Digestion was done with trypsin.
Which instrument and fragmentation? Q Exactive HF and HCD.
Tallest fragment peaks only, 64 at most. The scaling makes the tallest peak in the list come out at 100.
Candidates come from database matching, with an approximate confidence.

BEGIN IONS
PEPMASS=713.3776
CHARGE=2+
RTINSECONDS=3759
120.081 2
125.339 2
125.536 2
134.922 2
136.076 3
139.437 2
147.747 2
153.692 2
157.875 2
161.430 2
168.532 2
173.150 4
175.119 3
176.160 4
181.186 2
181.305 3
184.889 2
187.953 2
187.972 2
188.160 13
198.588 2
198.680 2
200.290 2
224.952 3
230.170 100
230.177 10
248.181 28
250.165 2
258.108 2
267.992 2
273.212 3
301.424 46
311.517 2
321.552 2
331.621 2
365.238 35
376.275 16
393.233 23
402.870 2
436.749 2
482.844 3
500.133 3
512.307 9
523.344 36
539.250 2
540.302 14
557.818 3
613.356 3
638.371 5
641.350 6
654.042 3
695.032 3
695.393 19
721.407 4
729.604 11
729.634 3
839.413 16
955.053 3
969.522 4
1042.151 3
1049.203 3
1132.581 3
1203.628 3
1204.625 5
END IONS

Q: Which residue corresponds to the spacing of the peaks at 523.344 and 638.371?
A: Between the peaks lies a gap of 115.027, matching aspartate (D), for which the residue mass is 115.027.

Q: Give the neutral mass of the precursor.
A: 1424.741 Da, where the mass equals 2 times (m/z − 1.00728).

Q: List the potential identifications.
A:
1. (tmt)-YFTM(ox)DFK(tmt) (confidence 99%)

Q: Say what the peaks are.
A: 376.275 -> y1; 523.344 -> y2; 638.371 -> y3; 393.233 -> b1; 540.302 -> b2; 641.350 -> b3; 721.407 -> y4-CH4SO; 969.522 -> y6-CH4SO; 839.413 -> b5-CH4SO; 365.238 -> a1; 512.307 -> a2; 613.356 -> a3; 120.081 -> imm(F); 136.076 -> imm(Y); 230.170 -> whole tag

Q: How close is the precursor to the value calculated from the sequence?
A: Calculated m/z 713.3781 implies an error of -0.6 ppm.